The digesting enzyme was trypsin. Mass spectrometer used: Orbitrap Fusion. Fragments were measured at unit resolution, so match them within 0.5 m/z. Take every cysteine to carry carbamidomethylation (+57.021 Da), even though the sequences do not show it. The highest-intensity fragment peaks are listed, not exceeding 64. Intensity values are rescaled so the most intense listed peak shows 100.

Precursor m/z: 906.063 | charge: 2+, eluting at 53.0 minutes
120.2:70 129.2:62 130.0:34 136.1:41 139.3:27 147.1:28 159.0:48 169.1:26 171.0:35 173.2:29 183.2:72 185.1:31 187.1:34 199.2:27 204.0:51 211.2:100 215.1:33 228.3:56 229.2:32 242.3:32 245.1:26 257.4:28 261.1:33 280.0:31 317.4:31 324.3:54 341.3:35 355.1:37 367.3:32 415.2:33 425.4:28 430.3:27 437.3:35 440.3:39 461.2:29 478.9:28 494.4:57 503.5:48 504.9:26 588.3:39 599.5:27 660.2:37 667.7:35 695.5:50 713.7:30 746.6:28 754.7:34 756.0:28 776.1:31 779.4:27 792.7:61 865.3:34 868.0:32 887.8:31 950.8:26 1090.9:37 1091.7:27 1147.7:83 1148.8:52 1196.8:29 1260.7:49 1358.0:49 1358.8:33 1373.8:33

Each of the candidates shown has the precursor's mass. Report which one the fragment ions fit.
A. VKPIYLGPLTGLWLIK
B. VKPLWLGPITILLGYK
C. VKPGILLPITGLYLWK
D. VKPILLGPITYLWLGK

Candidate D, VKPILLGPITYLWLGK. Matched fragment ions of the b and y series: 6 for A, 6 for B, 5 for C and 11 for D.

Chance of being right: 0.85
Not ruled out: VKPIILGPITYLWLGK (confidence 0.10)
Interpreted peaks for the leading candidate: 129.2 is y1-H2O, 136.1 is imm Y, 147.1 is y1, 159.0 is imm W, 204.0 is y2, 211.2 is b2-NH3, 228.3 is b2, 317.4 is y3, 503.5 is y4, 599.5 is y5-NH3, 779.4 is y6, 792.7 is y14++, 1090.9 is y9, 1091.7 is y9 M+1, 1147.7 is y10, 1148.8 is y10 M+1, 1260.7 is y11, 1373.8 is y12